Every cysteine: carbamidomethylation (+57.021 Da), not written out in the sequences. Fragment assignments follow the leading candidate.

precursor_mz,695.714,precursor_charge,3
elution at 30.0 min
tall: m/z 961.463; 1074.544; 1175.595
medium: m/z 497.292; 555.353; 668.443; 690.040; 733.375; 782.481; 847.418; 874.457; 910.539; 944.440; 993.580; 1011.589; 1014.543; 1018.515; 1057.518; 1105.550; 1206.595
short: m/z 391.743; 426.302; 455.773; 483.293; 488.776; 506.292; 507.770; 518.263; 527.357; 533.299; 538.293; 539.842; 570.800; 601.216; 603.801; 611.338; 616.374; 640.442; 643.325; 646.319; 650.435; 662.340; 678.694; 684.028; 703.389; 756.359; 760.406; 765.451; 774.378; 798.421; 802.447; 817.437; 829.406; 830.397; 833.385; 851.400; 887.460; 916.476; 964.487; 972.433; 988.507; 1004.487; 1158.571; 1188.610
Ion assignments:
ion	m/z
b7^2	391.743
b8^2	455.773
b9-18^2	497.292
b9^2	506.292
a5	527.357
y4	533.299
b5	555.353
a6	640.442
y11-18^2	643.325
y5	662.340
b6	668.443
parent-17^3	690.040
b13-18^2	703.389
y6	733.375
b7-17	765.451
b7	782.481
y7-18	829.406
y7	847.418
b8	910.539
y8-17	944.440
y8	961.463
b9-18	993.580
b9	1011.589
y9-17	1057.518
y9	1074.544
y10-17	1158.571
y10	1175.595
Interpretation: K[Methyl]LVAELNQTLNNAEEEKK 0.60; alternatively KLVAE[Methyl]LNQTLNNAEEEKK 0.25
The fragments leave the site open.

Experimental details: Taxonomy: Arabidopsis thaliana. Experimental condition: strain: Col-0; time: 2.5 weeks growth; medium: soil, 16 hour photoperiod. The protease used was trypsin. The spectra were recorded on Q Exactive.